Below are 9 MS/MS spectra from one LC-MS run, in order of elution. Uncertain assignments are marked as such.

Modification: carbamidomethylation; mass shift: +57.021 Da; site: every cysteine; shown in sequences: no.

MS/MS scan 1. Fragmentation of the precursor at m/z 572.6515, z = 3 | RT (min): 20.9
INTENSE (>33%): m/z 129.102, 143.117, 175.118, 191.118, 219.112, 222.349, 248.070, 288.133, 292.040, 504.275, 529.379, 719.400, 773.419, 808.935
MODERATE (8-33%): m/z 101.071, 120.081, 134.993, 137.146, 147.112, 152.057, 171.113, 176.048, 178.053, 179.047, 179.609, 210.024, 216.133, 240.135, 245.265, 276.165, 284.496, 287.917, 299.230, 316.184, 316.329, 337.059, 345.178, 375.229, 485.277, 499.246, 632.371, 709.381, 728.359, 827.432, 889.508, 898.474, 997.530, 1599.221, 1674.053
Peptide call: VAQKREDAVSKEVTR [99%]
Chemical formula: C71H126N24O25
Precursor mass error: +0.0 ppm
From protein: Translocon-associated protein subunit gamma (SSR3, Q9UNL2)
Residues the ladder does not order: K4-D7
Annotation: y1 = 175.118, y2 = 276.165, y3 = 375.229, y4 = 504.275, y5 = 632.371, y6 = 719.400, y8 = 889.508, y12++ = 709.381, y13++ = 773.419, y14++ = 808.935, b2 = 171.113, b7 = 827.432, b8 = 898.474, b9 = 997.530, y3-NH3++ = 179.609, a2 = 143.117, internal-SK = 216.133, internal-SKE = 345.178, immonium Q = 101.071

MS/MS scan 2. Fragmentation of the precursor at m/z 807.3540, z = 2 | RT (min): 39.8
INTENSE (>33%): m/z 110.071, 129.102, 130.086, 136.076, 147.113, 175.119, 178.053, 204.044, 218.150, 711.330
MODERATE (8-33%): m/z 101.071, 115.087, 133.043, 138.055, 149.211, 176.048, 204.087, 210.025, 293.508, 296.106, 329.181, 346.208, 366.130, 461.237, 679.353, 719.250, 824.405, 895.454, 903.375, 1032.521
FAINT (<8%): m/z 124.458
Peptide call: [+43.0058]-CYTNHALSYDQAK [99%]
Chemical formula: C68H100N20O24S
Precursor mass error: -0.3 ppm
From protein: Nuclease EXOG, mitochondrial (EXOG, Q9Y2C4)
Residues the ladder does not order: Y2-N4, S8-Y9
Annotation: y1 = 147.113, y2 = 218.150, y3 = 346.208, y4 = 461.237, y6 = 711.330, y7 = 824.405, y8 = 895.454, y9 = 1032.521, b1 = 204.044, b5 = 719.250, b7 = 903.375, y1-H2O = 129.102, y1-NH3 = 130.086, y3-NH3 = 329.181, a1 = 176.048, internal-SYD = 366.130, immonium Q = 101.071, immonium H = 110.071, immonium C(cam) = 133.043, immonium Y = 136.076

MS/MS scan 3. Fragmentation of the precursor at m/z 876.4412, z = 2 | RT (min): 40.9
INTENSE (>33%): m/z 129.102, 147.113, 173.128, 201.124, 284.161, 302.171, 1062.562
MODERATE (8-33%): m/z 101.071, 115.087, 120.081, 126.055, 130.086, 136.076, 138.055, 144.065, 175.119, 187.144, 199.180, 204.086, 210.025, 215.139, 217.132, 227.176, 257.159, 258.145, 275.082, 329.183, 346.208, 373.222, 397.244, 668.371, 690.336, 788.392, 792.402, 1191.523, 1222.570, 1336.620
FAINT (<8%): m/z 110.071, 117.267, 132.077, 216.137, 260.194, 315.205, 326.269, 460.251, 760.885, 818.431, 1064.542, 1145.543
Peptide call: TVTINCPFKTENAQK with an M+1 precursor [90%]
Chemical formula: C75H123N21O25S
From protein: Polymeric immunoglobulin receptor (PIGR, P01833)
Residues the ladder does not order: T1-V2, P7-F8, T10-E11, A13-Q14
Annotation: y1 = 147.113, y3 = 346.208, y4 = 460.251, y6 = 690.336, y7 = 818.431, y9 = 1062.562, y10 = 1222.570, y11 = 1336.620, b2 = 201.124, b3 = 302.171, y1-H2O = 129.102, y1-NH3 = 130.086, y2-H2O = 257.159, y2-NH3 = 258.145, y3-NH3 = 329.183, b3-H2O = 284.161, b4-H2O = 397.244, b10-NH3 = 1145.543, a2 = 173.128, internal-TI-CO = 187.144, internal-TI = 215.139, internal-NC = 275.082, internal-PFK = 373.222, immonium Q = 101.071, immonium F = 120.081

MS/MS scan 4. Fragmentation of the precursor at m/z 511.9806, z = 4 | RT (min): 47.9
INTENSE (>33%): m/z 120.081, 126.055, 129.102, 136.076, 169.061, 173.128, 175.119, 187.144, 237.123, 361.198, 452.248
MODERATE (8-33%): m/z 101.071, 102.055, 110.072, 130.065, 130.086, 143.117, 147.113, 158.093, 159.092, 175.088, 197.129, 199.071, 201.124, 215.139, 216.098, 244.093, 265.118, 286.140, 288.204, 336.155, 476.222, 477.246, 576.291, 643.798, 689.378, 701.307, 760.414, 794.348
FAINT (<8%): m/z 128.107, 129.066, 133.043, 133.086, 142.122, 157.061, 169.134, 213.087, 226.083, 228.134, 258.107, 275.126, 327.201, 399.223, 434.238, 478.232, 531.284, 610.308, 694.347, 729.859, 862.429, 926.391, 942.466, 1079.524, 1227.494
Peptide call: TLNEWDSRHCNGVDWR [90%]
Chemical formula: C86H125N29O28S
Precursor mass error: -1.8 ppm
From protein: Eukaryotic translation initiation factor 3 subunit D (EIF3D, O15371)
Residues the ladder does not order: T1-L2, N3-E4, S7-V13
Annotation: y1 = 175.119, y2 = 361.198, y3 = 476.222, y10++ = 643.798, y11++ = 701.307, y12++ = 794.348, b2 = 215.139, y1-NH3 = 158.093, b2-H2O = 197.129, a2 = 187.144, immonium E = 102.055, immonium H = 110.072, immonium C(cam) = 133.043, immonium W = 159.092

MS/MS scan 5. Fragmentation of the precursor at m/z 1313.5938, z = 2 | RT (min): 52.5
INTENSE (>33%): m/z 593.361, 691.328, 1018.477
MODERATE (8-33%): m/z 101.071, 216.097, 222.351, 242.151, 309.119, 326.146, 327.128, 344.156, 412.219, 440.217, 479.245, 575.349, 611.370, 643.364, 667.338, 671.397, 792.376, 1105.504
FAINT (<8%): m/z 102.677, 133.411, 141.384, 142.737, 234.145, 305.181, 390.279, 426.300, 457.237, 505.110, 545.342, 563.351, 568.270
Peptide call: QSQIQVFEDGADTTSPETPDSSASK with an M+1 precursor [90%]
Chemical formula: C108H169N29O47
From protein: Dynactin subunit 1 (DCTN1, Q14203)
Residues the ladder does not order: Q1-S2, Q5-T14, P16-E17, P19-D20, S24-K25
Annotation: y2 = 234.145, y3 = 305.181, y5 = 479.245, y7 = 691.328, y8 = 792.376, y10 = 1018.477, y11 = 1105.504, b2 = 216.097, b3 = 344.156, b4 = 457.237, b3-H2O = 326.146, b3-NH3 = 327.128, b4-NH3 = 440.217, b5-NH3 = 568.270, b6-NH3 = 667.338, a1 = 101.071, internal-QI = 242.151

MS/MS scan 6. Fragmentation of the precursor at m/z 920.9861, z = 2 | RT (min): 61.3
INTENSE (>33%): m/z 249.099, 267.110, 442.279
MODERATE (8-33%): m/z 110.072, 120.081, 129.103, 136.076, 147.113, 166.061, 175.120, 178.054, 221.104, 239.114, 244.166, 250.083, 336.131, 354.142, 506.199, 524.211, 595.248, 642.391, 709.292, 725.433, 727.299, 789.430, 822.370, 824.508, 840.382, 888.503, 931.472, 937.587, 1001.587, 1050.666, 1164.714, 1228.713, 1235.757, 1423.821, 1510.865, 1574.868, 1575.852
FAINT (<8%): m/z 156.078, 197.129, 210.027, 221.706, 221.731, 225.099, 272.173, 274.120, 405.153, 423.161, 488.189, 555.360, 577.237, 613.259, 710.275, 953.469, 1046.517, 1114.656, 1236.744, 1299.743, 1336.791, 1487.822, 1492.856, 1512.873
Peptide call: EHSSTANIIVM[+15.9949]SLPVAR [99%]
Chemical formula: C78H133N23O26S
Precursor mass error: +3.5 ppm
From protein: Solute carrier family 12 member 2 (SLC12A2, P55011)
Residues the ladder does not order: E1-H2, S4-T5, P14-A16
Annotation: y1 = 175.120, y4 = 442.279, y5 = 555.360, y6 = 642.391, y7 = 789.430, y8 = 888.503, y9 = 1001.587, y10 = 1114.656, y11 = 1228.713, y12 = 1299.743, y14 = 1487.822, y15 = 1574.868, b2 = 267.110, b3 = 354.142, b6 = 613.259, b7 = 727.299, b8 = 840.382, b9 = 953.469, y7-CH4SO = 725.433, y9-CH4SO = 937.587, y10-CH4SO = 1050.666, y11-CH4SO = 1164.714, y12-CH4SO = 1235.757, y13-CH4SO = 1336.791, y14-CH4SO = 1423.821, y15-CH4SO = 1510.865, b2-H2O = 249.099, b3-H2O = 336.131, b4-H2O = 423.161, b5-H2O = 524.211, b6-H2O = 595.248, b7-H2O = 709.292, b7-NH3 = 710.275, b8-H2O = 822.370, a2 = 239.114, internal-PV = 197.129, internal-HS = 225.099, immonium H = 110.072

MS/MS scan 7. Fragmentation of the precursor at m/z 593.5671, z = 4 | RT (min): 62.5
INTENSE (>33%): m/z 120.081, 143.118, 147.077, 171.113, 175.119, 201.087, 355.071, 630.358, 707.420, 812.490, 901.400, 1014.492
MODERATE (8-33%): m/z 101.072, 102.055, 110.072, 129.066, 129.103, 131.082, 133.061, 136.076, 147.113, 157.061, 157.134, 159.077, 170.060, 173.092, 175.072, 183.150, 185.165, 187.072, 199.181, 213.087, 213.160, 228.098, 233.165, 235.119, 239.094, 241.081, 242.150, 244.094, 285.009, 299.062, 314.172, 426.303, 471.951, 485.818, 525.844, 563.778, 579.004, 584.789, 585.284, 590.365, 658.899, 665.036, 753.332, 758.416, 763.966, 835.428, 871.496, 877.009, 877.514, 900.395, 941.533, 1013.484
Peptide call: SSADQEEPLPHELRPLPVLSR with an M+1 precursor [90%]
Chemical formula: C103H168N30O34
From protein: Germinal-center associated nuclear protein (MCM3AP, O60318)
Residues the ladder does not order: A3-Q5, L13-S20
Annotation: y1 = 175.119, y9++ = 525.844, y10++ = 590.365, y11++ = 658.899, y12++ = 707.420, y12+++ = 471.951, y13++ = 763.966, y14++ = 812.490, y15++ = 877.009, y16++ = 941.533, b2 = 175.072, b2-H2O = 157.061, b3-H2O = 228.098, a2 = 147.077, immonium Q = 101.072, immonium E = 102.055, immonium H = 110.072, y15++ isotope = 877.514

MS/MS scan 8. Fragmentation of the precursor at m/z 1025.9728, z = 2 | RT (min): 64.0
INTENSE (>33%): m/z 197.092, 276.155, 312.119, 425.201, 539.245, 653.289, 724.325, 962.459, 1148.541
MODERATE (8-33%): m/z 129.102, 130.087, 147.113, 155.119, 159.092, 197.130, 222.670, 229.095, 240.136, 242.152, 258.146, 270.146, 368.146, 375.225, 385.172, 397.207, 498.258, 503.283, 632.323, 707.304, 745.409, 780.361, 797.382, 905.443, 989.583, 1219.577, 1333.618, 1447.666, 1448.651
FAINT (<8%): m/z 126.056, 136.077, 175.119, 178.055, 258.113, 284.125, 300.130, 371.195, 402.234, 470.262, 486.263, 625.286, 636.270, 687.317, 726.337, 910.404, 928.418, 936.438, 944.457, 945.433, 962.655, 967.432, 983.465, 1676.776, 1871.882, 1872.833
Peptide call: [+42.0106]-M[+15.9949]VSDINNAWGCLEQVEK [90%]
Chemical formula: C86H135N23O31S2
Precursor mass error: +8.5 ppm
From protein: Alpha-actinin-1 (ACTN1, P12814)
Residues the ladder does not order: M1-I5
Annotation: y1 = 147.113, y2 = 276.155, y3 = 375.225, y4 = 503.283, y5 = 632.323, y6 = 745.409, y7 = 905.443, y8 = 962.459, y9 = 1148.541, y10 = 1219.577, y11 = 1333.618, y12 = 1447.666, y1-H2O = 129.102, y1-NH3 = 130.087, y2-H2O = 258.146, y8-H2O = 944.457, y8-NH3 = 945.433, internal-NN = 229.095, internal-NNA = 300.130, internal-LEQ = 371.195, internal-LEQV = 470.262, immonium W = 159.092

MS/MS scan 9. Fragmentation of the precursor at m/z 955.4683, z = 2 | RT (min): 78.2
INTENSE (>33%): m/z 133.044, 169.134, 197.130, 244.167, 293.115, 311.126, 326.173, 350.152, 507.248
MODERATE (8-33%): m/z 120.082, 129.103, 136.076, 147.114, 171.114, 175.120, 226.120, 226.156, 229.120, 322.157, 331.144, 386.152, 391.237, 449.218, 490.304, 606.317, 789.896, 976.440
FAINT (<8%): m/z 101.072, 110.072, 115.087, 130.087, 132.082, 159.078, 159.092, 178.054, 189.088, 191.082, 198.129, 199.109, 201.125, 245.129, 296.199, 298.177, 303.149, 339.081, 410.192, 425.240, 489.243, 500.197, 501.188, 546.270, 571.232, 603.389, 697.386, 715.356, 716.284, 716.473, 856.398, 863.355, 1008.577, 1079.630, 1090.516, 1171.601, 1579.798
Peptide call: VACPQCN[+0.9840]AEYLIVFPK [50%] / VACPQCNAEYLIVFPK with an M+1 precursor [35%]
A deamidated peptide is hard to tell from a heavier isotope of the unmodified one.
From protein: E3 ubiquitin-protein ligase MARCHF5 (MARCHF5, Q9NX47)
Annotation (first sequence): y1 = 147.114, y2 = 244.167, y3 = 391.237, y4 = 490.304, y5 = 603.389, y6 = 716.473, y8 = 1008.577, y9 = 1079.630, y13 = 1579.798, b2 = 171.114, b3 = 331.144, b6 = 716.284, y1-H2O = 129.103, y1-NH3 = 130.087, y2-H2O = 226.156, b4-H2O = 410.192, a3 = 303.149, internal-CPQ = 386.152, immonium Q = 101.072, immonium F = 120.082, immonium C(cam) = 133.044, immonium Y = 136.076

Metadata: Sample: Homo sapiens. Conditions of this sample: material: colon tissue; method: LC-MS/MS, Q Exactive HF. The digestion used trypsin. The experiment used HCD for fragmentation.